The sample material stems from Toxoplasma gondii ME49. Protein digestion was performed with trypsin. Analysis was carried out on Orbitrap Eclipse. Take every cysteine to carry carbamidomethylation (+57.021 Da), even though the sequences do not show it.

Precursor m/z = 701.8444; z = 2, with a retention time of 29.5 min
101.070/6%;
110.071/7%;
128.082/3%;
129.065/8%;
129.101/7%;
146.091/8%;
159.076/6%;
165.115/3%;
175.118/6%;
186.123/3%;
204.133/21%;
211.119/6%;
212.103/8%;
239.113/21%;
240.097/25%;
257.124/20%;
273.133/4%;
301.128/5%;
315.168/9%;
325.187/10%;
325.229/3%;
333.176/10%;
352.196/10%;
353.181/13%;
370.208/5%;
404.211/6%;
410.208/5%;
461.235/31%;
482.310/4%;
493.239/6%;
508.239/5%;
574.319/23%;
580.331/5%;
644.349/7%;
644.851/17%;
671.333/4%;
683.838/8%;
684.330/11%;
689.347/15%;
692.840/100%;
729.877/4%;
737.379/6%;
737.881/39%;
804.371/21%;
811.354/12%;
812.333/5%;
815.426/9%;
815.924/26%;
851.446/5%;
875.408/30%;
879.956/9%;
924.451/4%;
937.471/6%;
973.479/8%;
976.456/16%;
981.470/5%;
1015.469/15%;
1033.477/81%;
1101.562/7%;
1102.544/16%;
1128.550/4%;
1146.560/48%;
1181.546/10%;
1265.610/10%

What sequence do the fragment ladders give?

The 2+ precursor at m/z 701.8444 corresponds to a neutral mass of 1401.674 Da.

In the y series, reading runs from the C-terminus and begins at water plus a proton (19.018):
y2 204.133: +185.115 = a gap (could be G + K, in either order)
y3 333.176: +129.043 = E
y4 404.211: +71.035 = A
y5 461.235: +57.024 = G
y6 574.319: +113.084 = L/I
y7 689.347: +115.028 = D
y8 804.371: +115.024 = D
y9 875.408: +71.037 = A
y10 976.456: +101.048 = T
y11 1033.477: +57.021 = G
y12 1146.560: +113.083 = L/I
What remains between the final y ion and the whole peptide (MH+)? 256.12 = a mass that would fit Q + Q

b-ion series, N-terminus onward, starting at 1.007 (a proton):
b2 257.124: +256.117 = a mass that would fit Q + Q
b3 370.208: +113.084 = L/I

From these steps alone: [256.117 Da]LGTADDLGAE[185.115 Da]. Any L could be I.

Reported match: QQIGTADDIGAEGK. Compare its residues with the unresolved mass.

The gap of 256.117 is QQ, calculated 256.117.
The gap of 185.115 is GK, calculated 185.116.
The peptide's calculated mass is 1401.674 Da.

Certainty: very high, 99%
Peak annotations:
precursor-H2O^2+: 692.840
y(11): 1033.477
y(12): 1146.560
y(5): 461.235
y(9): 875.408
b(2)-NH3: 240.097
y(6): 574.319
y(2): 204.133
y(8): 804.371
b(2)-H2O: 239.113
b(2): 257.124
y(10): 976.456
y(7): 689.347
y(11)-H2O: 1015.469
b(3)-NH3: 353.181
b(8)-H2O: 811.354
b(12)-H2O: 1181.546
y(3): 333.176
b(3)-H2O: 352.196
y(3)-H2O: 315.168
int(GA): 129.065
y(1)-H2O: 129.101
int(GT): 159.076
a(1): 101.070
y(4): 404.211
y(11)-H2O^2+: 508.239
b(8)-NH3: 812.333
b(3): 370.208
b(10)-H2O: 981.470
y(12)-H2O: 1128.550
y(7)-H2O: 671.333
y(2)-H2O: 186.123